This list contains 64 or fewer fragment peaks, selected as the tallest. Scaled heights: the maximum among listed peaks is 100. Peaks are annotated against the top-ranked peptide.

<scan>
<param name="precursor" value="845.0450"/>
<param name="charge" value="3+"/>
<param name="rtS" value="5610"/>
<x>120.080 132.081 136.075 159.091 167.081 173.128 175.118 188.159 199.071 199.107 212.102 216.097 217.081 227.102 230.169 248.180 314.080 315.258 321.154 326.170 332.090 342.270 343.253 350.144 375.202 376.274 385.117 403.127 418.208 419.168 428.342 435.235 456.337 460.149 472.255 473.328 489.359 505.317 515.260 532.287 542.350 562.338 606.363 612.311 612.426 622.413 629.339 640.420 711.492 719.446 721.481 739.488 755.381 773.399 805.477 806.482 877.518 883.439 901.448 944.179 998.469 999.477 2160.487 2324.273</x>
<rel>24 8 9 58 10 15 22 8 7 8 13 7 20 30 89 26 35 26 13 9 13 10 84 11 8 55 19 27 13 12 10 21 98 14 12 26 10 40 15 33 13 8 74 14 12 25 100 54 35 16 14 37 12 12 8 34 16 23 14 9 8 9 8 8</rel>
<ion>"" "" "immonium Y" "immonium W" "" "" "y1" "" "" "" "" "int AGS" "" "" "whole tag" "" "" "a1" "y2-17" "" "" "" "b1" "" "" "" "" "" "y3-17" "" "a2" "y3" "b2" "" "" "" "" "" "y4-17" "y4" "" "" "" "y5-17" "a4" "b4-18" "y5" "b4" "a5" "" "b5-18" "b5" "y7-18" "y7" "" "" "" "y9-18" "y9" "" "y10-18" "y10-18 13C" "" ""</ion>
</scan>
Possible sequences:
* (+229.16)-LLPSVWS(+79.97)ES(+79.97)EDGAGSPPPYR - 40%
* (+229.16)-LLPSVWS(+79.97)ESEDGAGS(+79.97)PPPYR - 40%
* (+229.16)-LLPSVWSES(+79.97)EDGAGS(+79.97)PPPYR - 15%
Same sequence; the site is what is uncertain.
Protein's organism: Homo sapiens
Observed mass: 2532.113 Da

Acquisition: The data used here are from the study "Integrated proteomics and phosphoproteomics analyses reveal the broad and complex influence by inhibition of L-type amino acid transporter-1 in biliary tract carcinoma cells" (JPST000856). Species: Homo sapiens. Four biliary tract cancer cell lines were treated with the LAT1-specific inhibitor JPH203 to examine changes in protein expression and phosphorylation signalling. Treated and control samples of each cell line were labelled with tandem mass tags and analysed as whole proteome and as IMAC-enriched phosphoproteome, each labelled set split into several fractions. The peptides result from digestion with trypsin. The data come from Q Exactive.